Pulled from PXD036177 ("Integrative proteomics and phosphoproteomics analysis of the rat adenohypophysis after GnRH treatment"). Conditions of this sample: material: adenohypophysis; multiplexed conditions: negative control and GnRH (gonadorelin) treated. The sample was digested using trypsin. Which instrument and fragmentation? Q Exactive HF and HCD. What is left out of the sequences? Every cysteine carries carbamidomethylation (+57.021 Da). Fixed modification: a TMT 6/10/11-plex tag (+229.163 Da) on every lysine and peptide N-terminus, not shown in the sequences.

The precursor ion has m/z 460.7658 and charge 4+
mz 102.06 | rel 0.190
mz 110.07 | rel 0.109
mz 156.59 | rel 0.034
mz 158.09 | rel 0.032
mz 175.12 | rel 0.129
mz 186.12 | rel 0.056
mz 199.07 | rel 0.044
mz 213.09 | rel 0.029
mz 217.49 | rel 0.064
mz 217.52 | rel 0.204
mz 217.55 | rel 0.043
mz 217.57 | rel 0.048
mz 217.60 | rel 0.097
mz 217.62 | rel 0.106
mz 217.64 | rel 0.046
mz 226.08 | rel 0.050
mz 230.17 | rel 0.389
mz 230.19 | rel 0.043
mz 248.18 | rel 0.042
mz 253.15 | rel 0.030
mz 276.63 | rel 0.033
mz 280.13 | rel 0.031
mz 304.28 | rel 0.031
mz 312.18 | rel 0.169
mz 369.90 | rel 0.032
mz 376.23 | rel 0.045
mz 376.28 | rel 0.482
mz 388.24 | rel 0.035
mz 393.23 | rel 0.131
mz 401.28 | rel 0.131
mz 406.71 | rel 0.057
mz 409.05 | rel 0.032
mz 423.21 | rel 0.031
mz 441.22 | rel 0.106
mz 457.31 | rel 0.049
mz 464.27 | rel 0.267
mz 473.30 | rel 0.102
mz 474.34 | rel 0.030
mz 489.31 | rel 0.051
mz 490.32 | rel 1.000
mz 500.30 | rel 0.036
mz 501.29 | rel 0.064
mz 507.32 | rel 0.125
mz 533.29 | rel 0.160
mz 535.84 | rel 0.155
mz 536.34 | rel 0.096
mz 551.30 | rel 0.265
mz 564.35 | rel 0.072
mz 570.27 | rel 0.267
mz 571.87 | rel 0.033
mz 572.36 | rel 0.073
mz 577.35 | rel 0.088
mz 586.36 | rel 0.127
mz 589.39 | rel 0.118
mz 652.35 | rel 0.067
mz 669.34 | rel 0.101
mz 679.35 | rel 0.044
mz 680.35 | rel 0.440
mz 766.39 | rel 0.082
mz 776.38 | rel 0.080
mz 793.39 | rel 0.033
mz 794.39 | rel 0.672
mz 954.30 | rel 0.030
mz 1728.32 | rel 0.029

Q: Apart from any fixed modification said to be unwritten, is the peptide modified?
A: The answer is no.

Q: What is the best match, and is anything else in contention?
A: ITKPDGTVEEHR
Certainty: 0.99
Close rivals: n/a

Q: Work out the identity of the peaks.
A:
immonium E: 102.06
immonium H: 110.07
y2++: 156.59
y1-NH3+: 158.09
y1+: 175.12
intact tag: 230.17
y4-H2O++: 276.63
y2+: 312.18
b3++: 401.28
y3-H2O+: 423.21
y3+: 441.22
b5++: 507.32
b6++: 535.84
y4+: 570.27
b7-H2O++: 577.35
b7++: 586.36
y5+: 669.34